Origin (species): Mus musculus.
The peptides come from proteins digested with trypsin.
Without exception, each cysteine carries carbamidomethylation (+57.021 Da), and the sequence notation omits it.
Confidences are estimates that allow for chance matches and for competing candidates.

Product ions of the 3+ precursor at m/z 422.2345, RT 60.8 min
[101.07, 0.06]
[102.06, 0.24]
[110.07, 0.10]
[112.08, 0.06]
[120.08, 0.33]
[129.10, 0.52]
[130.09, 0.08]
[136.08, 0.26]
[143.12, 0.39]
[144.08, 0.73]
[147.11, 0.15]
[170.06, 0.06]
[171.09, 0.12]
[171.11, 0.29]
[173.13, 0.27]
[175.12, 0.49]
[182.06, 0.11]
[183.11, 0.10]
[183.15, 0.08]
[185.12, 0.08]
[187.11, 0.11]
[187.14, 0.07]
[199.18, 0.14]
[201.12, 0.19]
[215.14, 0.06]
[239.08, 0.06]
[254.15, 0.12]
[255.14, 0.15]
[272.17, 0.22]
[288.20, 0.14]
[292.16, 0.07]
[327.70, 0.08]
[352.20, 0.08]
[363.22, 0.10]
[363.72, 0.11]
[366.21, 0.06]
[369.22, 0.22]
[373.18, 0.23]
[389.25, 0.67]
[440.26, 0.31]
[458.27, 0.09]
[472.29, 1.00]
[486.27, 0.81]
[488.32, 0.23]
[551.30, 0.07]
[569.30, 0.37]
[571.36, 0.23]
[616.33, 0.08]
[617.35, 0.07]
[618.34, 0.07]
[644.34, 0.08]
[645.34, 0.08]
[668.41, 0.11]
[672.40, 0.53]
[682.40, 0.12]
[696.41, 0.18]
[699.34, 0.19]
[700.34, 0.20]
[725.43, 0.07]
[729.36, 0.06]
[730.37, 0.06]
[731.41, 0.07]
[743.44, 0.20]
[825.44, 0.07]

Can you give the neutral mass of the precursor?
1263.682 Da, obtained as 3 × (m/z − 1.00728).

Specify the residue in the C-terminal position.
Arginine, symbol R.

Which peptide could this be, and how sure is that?
LKYENEVTLR
Confidence: probable, 95%
Other contenders: nothing close

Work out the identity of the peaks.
{"imm(E)": 102.06, "imm(Y)": 136.08, "y1+": 175.12, "y2+": 288.20, "y6++": 366.21, "y3+": 389.25, "y4+": 488.32, "y5+": 617.35, "y6+": 731.41}
Likely interfering peptide: RSELPLEAPPR (3+), giving y2+ 272.17, y3+ 369.22, b3+ 373.18, y4+ 440.26, b4+ 486.27, y5+ 569.30, b6+ 696.41